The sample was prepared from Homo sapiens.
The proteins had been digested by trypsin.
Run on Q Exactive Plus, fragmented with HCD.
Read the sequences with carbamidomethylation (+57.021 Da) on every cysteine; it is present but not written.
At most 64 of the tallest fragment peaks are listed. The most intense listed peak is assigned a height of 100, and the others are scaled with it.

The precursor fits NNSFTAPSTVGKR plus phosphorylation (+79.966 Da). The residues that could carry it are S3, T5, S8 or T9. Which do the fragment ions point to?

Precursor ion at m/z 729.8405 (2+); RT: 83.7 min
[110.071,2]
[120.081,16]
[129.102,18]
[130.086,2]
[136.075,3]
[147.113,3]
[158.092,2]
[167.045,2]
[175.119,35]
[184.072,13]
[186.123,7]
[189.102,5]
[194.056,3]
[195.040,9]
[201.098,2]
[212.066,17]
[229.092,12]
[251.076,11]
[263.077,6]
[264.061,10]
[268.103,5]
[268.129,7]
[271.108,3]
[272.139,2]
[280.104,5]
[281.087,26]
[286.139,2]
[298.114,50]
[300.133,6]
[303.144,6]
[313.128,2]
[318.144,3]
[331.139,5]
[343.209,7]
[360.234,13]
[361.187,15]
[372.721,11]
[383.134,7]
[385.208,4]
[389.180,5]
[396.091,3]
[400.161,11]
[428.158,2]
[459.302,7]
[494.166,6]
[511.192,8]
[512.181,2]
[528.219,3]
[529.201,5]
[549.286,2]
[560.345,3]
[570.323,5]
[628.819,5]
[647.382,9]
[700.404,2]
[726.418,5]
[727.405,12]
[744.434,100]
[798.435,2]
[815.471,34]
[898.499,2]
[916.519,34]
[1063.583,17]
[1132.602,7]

Take b3 at 396.091, y9 at 916.519 and y10 at 1063.583: this evidence fits S3 and not T5. y7 at 744.434, y8 at 815.471 and y9 at 916.519 can be matched with the modification on S3, but not with it on S8. The assignment to S3 agrees with y7 at 744.434, y8 at 815.471 and y9 at 916.519, while the assignment to T9 does not. NNS(+79.97)FTAPSTVGKR, with S3 as the site.

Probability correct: 0.99
Peak assignments: 120.081 immonium F, 158.092 y1-NH3, 175.119 y1, 186.123 internal GK, 201.098 a2, 212.066 b2-NH3, 229.092 b2, 268.129 internal PST-H2O, 286.139 internal PST, 298.114 b3-H3PO4, 343.209 y3-NH3, 360.234 y3, 372.721 y7++, 385.208 internal PSTV, 396.091 b3, 459.302 y4, 560.345 y5, 570.323 internal PSTVGK, 647.382 y6, 726.418 y7-H2O, 727.405 y7-NH3, 744.434 y7, 815.471 y8, 916.519 y9, 1063.583 y10, 1132.602 y11-H3PO4